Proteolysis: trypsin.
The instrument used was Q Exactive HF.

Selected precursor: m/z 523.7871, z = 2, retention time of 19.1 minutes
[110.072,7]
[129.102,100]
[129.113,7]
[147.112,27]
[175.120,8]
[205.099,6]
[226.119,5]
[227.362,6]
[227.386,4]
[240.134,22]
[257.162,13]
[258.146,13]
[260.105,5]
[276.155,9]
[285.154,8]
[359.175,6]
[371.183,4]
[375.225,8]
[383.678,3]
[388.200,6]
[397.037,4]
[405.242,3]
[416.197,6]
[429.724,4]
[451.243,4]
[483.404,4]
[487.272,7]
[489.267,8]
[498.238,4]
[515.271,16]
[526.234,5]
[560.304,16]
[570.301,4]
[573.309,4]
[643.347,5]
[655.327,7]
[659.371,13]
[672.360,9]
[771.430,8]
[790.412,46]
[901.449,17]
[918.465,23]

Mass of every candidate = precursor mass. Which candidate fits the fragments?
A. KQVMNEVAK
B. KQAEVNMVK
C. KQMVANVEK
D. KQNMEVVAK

Candidate C: KQMVANVEK.

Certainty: 0.99
Ion assignments:
ion	m/z
y1	147.112
y2	276.155
y3	375.225
y4	489.267
y5	560.304
y6	659.371
y7	790.412
y8	918.465
b2	257.162
b3	388.200
b4	487.272
b6	672.360
b7	771.430
y1-H2O	129.102
y2-H2O	258.146
y8-NH3	901.449
b2-NH3	240.134
b6-NH3	655.327
precursor-NH3++	515.271
internal QM	260.105
internal VAN	285.154
internal QMV	359.175
internal MVAN	416.197